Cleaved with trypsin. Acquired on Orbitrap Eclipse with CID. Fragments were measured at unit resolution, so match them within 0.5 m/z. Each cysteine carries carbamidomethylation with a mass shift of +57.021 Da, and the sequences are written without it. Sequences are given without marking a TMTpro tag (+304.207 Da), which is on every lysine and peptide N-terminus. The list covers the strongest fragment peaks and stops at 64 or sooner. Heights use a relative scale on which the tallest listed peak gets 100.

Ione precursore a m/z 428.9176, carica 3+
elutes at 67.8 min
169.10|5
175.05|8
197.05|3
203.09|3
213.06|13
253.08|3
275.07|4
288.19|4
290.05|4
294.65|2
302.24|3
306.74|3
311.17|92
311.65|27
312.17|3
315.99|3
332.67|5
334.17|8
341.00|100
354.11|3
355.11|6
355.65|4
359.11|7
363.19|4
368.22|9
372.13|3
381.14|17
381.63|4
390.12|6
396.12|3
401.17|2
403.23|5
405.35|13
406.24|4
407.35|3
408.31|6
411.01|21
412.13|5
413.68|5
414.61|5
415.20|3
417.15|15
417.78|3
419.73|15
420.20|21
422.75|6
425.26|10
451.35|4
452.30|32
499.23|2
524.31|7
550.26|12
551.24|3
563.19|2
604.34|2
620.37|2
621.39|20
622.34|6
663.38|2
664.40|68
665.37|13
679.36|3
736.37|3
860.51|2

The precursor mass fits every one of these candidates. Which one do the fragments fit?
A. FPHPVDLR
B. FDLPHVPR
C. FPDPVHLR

C, FPDPVHLR.

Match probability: 99%
Matched peaks:
- 175.05: y1
- 213.06: y3++
- 288.19: y2
- 311.17: y5++
- 381.14: b4++
- 417.15: y7++
- 425.26: y3
- 452.30: b1
- 499.23: b6++
- 524.31: y4
- 621.39: y5
- 622.34: y5 M+1
- 664.40: b3
- 665.37: b3 M+1
- 736.37: y6
- 860.51: b5